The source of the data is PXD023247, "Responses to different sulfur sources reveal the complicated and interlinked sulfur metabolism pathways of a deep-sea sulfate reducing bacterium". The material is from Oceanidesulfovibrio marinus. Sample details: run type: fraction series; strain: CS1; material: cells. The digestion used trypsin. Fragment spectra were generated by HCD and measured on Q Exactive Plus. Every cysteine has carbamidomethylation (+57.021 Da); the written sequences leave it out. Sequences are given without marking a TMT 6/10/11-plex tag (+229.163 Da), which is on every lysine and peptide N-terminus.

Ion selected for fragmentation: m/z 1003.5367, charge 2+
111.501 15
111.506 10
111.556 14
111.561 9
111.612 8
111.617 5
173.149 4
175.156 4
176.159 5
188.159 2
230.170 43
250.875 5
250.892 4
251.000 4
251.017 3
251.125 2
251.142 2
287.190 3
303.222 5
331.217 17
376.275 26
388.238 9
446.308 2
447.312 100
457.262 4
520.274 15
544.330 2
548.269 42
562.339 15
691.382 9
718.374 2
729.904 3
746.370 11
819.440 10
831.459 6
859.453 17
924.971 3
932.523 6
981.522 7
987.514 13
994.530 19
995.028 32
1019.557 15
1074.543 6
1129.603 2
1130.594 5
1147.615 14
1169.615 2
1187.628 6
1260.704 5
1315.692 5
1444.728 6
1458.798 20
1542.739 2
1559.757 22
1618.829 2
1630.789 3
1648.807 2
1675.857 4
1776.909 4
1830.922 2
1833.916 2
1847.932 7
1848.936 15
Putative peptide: TGCPTIQSLQEDAK
Probability correct: 99%
Not ruled out: none found
Modifications: only the fixed ones | Precursor mass error: +1.6 ppm | Share of listed intensity explained: 78% | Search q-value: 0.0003 | Taxon: Oceanidesulfovibrio marinus | Neutral mass: 2005.059 Da | Specificity: one end was not made by the enzyme
Explained peaks: 230.170 = intact tag; 303.222 = a1; 331.217 = b1; 376.275 = y1; 388.238 = b2; 447.312 = y2; 520.274 = a3; 544.330 = y3-H2O; 548.269 = b3; 562.339 = y3; 691.382 = y4; 718.374 = a5; 729.904 = y11^2; 746.370 = b5; 819.440 = y5; 831.459 = a6; 859.453 = b6; 932.523 = y6; 987.514 = b7; 994.530 = prec-H2O^2; 995.028 = prec-NH3^2; 1019.557 = y7; 1074.543 = b8; 1129.603 = y8-H2O; 1130.594 = y8-NH3; 1147.615 = y8; 1169.615 = b9-H2O; 1187.628 = b9; 1260.704 = y9; 1315.692 = b10; 1444.728 = b11; 1458.798 = y11; 1542.739 = b12-NH3; 1559.757 = b12; 1618.829 = y12; 1630.789 = b13; 1675.857 = y13